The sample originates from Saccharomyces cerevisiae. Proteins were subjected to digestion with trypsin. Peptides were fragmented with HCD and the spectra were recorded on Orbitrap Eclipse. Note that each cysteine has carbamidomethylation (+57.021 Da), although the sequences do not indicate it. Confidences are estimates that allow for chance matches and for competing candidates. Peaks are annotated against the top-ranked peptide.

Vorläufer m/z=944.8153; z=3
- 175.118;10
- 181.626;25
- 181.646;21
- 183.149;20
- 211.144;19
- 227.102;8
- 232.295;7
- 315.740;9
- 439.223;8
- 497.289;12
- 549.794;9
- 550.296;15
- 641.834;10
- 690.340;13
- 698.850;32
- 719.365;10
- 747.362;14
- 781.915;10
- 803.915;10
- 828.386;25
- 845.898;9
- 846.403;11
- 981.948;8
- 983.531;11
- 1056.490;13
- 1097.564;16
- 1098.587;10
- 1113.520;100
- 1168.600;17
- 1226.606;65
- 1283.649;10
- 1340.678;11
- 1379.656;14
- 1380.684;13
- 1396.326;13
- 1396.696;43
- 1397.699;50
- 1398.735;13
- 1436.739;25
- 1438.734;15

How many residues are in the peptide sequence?
A total of 24 residues.

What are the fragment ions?
y(1) +R at 175.118, y(4) +EFV at 550.296, y(6) +YD at 828.386, y(8) +LD at 1056.490, y(9) +G at 1113.520, y(10) +L at 1226.606, y(12) +PI at 1436.739, b(4) at 497.289, b(8) at 983.531, b(9) +N at 1097.564, b(10) +A at 1168.600, b(11)(2+) +N at 641.834, b(12) +N at 1396.696, b(12)(2+) at 698.850, b(14)(2+) +PI at 803.915, b(12)-NH3 at 1379.656, b(12)-NH3(2+) at 690.340, internal PI-CO at 183.149, internal PI at 211.144, internal PE at 227.102, b(12) isotope at 1397.699

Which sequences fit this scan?
VIFHPEFLNANNPILGLDYDEFVR
Confidence in the match: very strong

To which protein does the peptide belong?
Glycogen [starch] synthase isoform 1 (GSY1, P23337), residues 474 to 497.

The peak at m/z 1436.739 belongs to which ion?
m/z 1436.739 is identified as y(12), representing the last 12 residues (PILGLDYDEFVR), charge 1+.

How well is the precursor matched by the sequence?
Compared with the calculated m/z (944.8167), the error amounts to -1.5 ppm.